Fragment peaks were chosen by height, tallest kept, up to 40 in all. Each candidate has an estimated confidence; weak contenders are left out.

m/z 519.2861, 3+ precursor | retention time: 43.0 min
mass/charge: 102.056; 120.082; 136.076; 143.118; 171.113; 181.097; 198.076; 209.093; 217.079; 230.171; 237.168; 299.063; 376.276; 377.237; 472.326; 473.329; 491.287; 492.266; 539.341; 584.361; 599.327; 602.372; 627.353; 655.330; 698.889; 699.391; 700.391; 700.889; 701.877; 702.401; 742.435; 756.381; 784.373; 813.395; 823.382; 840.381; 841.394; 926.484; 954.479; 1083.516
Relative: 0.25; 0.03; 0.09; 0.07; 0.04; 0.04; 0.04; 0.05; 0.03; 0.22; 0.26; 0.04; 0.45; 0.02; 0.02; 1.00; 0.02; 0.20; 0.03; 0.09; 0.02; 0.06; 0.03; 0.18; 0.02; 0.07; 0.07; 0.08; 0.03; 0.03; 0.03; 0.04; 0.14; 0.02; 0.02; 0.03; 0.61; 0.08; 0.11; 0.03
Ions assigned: 102.056 is immonium E, 120.082 is immonium F, 136.076 is immonium Y, 143.118 is int. GL-CO, 171.113 is int. GL, 230.171 is tag ion, 237.168 is y2++, 376.276 is y1, 377.237 is b1, 473.329 is y2, 492.266 is b2, 584.361 is y3-H2O, 602.372 is y3, 655.330 is b3, 756.381 is a4, 784.373 is b4, 813.395 is a5, 823.382 is b5-H2O, 841.394 is b5, 926.484 is a6, 954.479 is b6, 1083.516 is b7
Candidate sequences: {"(tmt)-FDYEGLEPK(tmt)": "99%"}
Mods: a TMT 6/10/11-plex tag on the N-terminus and a TMT 6/10/11-plex tag on K9 | Theoretical neutral mass: 1554.8336 Da | Precursor mass error: +1.9 ppm | Intensity explained: 86% | Protein: Phosphoglucomutase 5 (Pgm5, A0A8I6AHF8) | Location: 433-441 | Protein's organism: Rattus norvegicus | Neutral mass: 1554.836 Da | Order not fixed by the main ion series: none

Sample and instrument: Derived from Rattus norvegicus. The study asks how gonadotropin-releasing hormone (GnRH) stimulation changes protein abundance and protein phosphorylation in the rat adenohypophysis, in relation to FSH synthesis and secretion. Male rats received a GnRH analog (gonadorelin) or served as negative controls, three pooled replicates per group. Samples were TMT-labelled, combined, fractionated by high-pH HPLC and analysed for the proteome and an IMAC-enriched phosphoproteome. Recorded for this sample: material: adenohypophysis; multiplexed conditions: negative control and GnRH (gonadorelin) treated. Enzyme used for proteolysis: trypsin. For these measurements the instrument was Q Exactive HF and fragmentation was done by HCD.